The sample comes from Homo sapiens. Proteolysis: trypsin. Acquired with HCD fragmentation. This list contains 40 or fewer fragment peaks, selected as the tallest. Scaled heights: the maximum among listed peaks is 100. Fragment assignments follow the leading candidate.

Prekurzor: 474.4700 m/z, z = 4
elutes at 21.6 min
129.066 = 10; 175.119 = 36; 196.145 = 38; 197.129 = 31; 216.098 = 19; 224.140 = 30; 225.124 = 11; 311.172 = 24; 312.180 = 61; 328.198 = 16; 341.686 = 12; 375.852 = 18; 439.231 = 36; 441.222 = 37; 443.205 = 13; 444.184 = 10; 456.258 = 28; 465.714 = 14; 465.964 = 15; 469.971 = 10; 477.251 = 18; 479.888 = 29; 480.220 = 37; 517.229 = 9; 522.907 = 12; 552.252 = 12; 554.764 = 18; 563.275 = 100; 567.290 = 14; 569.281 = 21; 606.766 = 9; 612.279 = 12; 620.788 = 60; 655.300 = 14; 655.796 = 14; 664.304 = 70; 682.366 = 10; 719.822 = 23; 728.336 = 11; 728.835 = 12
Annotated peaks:
* 563.275 = y9++
* 664.304 = y11++
* 312.180 = y2
* 620.788 = y10++
* 441.222 = y3
* 175.119 = y1
* 197.129 = a2
* 719.822 = y12-NH3++
* 569.281 = y4
* 216.098 = int SQ
* 554.764 = y9-NH3++
* 375.852 = y9+++
* 477.251 = y7++
* 655.796 = y11-NH3++
* 655.300 = b6
* 443.205 = y11+++
* 728.835 = y12++ isotope
* 341.686 = y5++
* 612.279 = y10-NH3++
* 552.252 = y4-NH3
* 728.336 = y12++
* 225.124 = b2
* 469.971 = parent-H2O++++
* 444.184 = int DGDR
* 682.366 = y5
Sequence: [-17.0265]-QLSQQSDGDRDLQEHR
Match confidence: fairly high, 90%
Modifications: cyclisation to pyroglutamate on the N-terminus
Calculated monoisotopic mass: 1893.8565 Da
Error: -3.0 ppm
Bonds covered: 11 of 15
Organism: Homo sapiens
Measured neutral mass: 1893.851 Da
Order taken from the database: Q1-L2, S3-Q4, G8-D9, R10-D11